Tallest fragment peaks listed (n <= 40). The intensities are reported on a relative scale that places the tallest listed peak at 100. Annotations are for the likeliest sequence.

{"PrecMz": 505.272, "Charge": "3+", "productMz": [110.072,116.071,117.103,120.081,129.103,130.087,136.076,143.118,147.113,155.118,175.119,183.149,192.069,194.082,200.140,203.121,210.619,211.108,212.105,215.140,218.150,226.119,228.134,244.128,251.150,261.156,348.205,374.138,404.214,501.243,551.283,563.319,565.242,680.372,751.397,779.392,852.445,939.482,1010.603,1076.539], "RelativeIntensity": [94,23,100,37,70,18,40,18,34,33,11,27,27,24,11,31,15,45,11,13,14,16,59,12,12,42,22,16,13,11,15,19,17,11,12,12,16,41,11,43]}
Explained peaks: 147.113 -> y1 +K, 261.156 -> y2 +N, 404.214 -> y3 +E[Methyl], 551.283 -> y4 +F, 751.397 -> y6 +SL, 852.445 -> y7 +T, 939.482 -> y8 +S, 1076.539 -> y9 +H, 228.134 -> b2 +VQ, 129.103 -> y1-H2O, 130.087 -> y1-NH3, 244.128 -> y2-NH3, 211.108 -> b2-NH3, 200.140 -> a2, 226.119 -> internal QP, 251.150 -> internal LH, 348.205 -> internal PLH, 110.072 -> imm(H), 120.081 -> imm(F)
Likeliest peptide: VQPLHSTSLFE[Methyl]NK
Confidence in the match: 0.90
Other candidates: -
Molecular formula: C68H108N18O21
Intensity explained: 56%
Cleavages seen: 9 of 12
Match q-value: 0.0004
Species: Bacillus subtilis
Observed mass: 1512.794 Da

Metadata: The specimen is from Bacillus subtilis subsp. subtilis str. 168. Digestion enzyme: trypsin. The peptides were measured on Q Exactive.